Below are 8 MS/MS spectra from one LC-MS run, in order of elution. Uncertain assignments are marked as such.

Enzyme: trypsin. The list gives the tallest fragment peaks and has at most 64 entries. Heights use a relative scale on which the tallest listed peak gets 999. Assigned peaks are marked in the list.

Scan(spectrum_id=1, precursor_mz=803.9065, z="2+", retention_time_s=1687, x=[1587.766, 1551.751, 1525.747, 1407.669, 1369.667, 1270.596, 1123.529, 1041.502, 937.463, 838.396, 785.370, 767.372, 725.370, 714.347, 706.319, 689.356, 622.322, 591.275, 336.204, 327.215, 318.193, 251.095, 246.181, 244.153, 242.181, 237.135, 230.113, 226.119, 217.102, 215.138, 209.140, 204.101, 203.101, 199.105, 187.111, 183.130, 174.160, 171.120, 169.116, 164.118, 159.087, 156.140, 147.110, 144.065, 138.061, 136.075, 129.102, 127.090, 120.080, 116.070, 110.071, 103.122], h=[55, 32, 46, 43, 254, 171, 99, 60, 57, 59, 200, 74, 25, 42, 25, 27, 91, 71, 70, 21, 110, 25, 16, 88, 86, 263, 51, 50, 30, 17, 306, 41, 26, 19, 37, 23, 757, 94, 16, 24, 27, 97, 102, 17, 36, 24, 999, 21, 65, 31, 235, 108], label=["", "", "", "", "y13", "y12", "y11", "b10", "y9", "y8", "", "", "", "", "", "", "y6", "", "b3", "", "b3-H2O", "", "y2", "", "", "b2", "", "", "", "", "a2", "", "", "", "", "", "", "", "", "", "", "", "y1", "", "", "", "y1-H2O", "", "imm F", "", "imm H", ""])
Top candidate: HVVFGEVTDGMSTVK selected as M+1
Probability: 0.99
Calculated monoisotopic mass: 1604.7868 Da | Observed mass: 1605.798 Da (M+1 peak)

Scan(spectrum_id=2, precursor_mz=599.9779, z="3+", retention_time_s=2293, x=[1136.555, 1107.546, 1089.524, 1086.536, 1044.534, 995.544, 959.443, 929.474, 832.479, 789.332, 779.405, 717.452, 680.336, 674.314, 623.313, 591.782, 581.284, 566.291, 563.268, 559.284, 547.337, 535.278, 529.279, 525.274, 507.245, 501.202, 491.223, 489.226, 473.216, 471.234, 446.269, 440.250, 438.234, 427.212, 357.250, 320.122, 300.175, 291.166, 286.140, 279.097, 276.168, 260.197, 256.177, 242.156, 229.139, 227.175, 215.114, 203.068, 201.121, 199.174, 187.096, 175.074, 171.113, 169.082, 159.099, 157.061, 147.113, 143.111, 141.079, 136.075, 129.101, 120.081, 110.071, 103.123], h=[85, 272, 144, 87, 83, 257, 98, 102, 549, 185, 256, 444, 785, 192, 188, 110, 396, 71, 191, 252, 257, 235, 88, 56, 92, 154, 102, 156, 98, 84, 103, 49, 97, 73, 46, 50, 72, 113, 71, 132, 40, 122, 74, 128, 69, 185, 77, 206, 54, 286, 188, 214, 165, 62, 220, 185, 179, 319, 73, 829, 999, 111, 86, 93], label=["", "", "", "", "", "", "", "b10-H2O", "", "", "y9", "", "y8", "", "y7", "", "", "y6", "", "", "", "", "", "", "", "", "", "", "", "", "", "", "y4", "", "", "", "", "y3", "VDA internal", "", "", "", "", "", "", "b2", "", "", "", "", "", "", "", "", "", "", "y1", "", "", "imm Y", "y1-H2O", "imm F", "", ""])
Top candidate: IIVDAYGGASAVGGGAFSGK selected as M+1
Probability: 0.90
Calculated monoisotopic mass: 1795.9105 Da | Observed mass: 1796.912 Da (M+1 peak)

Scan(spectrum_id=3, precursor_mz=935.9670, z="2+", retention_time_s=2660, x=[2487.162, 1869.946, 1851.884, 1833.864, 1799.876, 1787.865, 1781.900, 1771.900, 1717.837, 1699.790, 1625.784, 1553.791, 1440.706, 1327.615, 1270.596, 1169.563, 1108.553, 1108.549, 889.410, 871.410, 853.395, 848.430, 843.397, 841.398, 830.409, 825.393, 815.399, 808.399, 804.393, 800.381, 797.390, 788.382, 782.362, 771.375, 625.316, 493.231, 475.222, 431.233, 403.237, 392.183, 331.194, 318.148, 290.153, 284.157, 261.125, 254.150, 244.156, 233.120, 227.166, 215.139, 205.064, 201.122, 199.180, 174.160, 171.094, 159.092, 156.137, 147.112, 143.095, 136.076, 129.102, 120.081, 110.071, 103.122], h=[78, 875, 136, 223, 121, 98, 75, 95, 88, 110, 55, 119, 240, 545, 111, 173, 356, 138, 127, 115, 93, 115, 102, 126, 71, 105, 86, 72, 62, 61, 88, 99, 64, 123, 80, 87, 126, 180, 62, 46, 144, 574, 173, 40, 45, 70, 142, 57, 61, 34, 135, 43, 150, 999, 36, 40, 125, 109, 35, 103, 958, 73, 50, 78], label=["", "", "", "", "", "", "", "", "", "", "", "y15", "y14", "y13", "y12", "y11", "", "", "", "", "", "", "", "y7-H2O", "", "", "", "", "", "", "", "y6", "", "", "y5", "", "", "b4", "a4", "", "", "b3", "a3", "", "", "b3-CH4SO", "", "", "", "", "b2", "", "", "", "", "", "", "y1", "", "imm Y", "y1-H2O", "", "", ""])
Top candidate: M[+15.9949]GIIIGTGVN[-17.0265]GAYYESVK
Probability: 0.70
Observed mass: 1869.919 Da

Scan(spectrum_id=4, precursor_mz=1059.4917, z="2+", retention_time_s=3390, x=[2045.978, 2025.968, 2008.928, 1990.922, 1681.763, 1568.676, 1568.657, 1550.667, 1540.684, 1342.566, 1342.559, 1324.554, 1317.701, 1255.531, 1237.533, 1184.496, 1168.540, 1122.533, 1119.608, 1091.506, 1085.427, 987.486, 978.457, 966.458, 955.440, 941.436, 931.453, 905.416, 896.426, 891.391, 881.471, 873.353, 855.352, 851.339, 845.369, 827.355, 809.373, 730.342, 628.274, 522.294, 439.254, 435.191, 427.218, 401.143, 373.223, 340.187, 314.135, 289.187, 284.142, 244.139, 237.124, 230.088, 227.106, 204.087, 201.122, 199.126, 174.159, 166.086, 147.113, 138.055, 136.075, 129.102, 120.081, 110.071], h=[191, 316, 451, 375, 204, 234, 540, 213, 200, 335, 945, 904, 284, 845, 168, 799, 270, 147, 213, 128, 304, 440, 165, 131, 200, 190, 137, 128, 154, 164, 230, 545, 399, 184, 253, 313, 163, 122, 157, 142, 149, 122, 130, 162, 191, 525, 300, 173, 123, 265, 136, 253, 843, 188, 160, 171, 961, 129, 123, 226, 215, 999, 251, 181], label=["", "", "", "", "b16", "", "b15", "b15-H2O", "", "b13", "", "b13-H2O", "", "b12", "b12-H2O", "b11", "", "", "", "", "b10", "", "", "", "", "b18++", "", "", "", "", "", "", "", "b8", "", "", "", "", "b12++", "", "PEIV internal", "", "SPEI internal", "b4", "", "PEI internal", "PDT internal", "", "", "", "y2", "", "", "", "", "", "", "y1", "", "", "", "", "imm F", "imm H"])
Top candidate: NDGNPDTHSFVASPEIVTAF
Probability: 0.99
Calculated monoisotopic mass: 2116.9702 Da | Observed mass: 2116.969 Da

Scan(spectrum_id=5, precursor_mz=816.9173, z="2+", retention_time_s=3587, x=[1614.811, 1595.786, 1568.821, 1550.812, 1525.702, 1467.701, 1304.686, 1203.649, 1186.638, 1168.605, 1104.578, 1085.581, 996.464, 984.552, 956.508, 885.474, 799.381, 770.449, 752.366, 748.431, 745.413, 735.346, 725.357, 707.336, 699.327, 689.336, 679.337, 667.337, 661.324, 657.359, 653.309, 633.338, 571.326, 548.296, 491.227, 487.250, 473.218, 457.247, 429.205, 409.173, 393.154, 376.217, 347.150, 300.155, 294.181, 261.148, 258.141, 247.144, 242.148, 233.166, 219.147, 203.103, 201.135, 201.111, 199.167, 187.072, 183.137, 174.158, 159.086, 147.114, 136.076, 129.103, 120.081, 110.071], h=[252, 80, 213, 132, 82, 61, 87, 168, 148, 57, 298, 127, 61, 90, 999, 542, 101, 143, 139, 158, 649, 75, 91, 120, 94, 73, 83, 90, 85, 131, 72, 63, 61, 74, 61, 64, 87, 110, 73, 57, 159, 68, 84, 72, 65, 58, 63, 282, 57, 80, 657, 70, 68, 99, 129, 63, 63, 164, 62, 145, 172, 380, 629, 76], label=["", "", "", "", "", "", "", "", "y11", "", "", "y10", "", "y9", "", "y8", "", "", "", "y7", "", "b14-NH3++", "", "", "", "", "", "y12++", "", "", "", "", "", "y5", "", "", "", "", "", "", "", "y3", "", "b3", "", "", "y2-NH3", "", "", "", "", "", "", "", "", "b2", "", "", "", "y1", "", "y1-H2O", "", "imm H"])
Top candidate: EGLM[+15.9949]TTVHSITATQK
Probability: 0.90
Other contenders: EGLM[+15.9949]TTVHSLTATQK, 0.10
Leucine and isoleucine cannot be told apart here.
Calculated monoisotopic mass: 1631.8189 Da | Observed mass: 1631.820 Da

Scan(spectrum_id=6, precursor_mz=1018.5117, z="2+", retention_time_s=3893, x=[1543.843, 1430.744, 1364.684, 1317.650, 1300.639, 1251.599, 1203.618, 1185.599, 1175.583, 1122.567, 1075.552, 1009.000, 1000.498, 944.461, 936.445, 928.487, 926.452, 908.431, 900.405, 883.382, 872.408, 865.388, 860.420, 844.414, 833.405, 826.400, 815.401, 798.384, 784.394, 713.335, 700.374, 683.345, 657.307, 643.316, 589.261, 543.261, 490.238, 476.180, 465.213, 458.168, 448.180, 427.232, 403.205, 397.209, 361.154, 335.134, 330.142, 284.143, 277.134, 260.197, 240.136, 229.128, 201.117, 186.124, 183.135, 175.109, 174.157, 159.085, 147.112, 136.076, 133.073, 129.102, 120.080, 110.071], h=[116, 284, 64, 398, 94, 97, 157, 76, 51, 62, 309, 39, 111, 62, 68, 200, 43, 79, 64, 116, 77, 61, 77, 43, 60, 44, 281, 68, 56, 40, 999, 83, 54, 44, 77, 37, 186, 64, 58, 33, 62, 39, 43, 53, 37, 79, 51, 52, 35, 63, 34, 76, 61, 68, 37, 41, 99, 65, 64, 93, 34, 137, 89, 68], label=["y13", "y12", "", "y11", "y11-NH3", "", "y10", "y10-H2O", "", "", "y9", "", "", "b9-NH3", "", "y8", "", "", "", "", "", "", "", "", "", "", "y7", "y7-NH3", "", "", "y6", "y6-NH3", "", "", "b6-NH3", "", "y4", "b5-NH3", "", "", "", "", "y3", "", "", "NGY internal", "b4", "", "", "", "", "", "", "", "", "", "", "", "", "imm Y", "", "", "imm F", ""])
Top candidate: SANGYLLNQFLDPISNNR
Probability: 0.99
Calculated monoisotopic mass: 2035.0123 Da | Observed mass: 2035.009 Da

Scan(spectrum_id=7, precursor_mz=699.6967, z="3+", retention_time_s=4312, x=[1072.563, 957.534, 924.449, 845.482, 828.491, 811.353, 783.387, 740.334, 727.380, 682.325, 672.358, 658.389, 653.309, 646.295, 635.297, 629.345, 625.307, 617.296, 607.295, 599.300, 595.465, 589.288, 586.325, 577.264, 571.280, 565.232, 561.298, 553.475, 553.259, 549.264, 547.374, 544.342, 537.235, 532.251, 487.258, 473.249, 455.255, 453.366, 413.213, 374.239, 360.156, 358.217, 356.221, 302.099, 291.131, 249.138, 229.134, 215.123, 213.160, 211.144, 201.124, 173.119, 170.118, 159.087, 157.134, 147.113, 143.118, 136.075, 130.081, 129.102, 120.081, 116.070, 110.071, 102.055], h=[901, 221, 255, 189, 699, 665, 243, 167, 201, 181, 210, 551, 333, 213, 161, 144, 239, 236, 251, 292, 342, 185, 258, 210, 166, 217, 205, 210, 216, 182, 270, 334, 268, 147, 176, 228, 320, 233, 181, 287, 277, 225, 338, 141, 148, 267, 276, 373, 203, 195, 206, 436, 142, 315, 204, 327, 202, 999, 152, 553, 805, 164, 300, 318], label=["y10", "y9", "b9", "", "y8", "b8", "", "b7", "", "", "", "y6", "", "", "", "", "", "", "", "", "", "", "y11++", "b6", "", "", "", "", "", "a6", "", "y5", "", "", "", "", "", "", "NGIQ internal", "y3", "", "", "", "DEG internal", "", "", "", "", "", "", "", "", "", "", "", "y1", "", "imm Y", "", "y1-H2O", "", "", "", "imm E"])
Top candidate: YGEGGIYAIVDEGLNGIQVK selected as M+2
Probability: 0.99
Calculated monoisotopic mass: 2094.0633 Da | Observed mass: 2096.068 Da (M+2 peak)

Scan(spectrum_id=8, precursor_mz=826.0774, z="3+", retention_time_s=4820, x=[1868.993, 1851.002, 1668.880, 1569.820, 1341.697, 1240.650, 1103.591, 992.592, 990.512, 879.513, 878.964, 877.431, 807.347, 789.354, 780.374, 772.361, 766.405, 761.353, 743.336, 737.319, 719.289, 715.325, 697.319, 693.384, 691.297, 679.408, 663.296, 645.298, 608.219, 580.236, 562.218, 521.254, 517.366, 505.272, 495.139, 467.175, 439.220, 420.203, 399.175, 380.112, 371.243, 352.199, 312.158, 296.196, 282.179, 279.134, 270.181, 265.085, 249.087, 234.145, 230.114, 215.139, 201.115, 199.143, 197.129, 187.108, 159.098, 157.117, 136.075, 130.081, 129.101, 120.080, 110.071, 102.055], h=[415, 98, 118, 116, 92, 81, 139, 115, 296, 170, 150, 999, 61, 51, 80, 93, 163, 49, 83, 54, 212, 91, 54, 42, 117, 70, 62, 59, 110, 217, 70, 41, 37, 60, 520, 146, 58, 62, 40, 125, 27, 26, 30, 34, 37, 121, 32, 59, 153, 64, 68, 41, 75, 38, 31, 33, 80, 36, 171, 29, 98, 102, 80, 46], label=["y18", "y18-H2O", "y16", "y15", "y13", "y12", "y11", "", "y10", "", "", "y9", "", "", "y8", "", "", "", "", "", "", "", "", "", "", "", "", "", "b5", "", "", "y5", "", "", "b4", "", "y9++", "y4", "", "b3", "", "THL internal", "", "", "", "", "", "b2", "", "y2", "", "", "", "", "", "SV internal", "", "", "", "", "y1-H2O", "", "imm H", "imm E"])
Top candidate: IC[+47.9847]DDILSVLDTHLIPSATTGESK
Probability: 0.90
Calculated monoisotopic mass: 2475.2051 Da | Observed mass: 2475.210 Da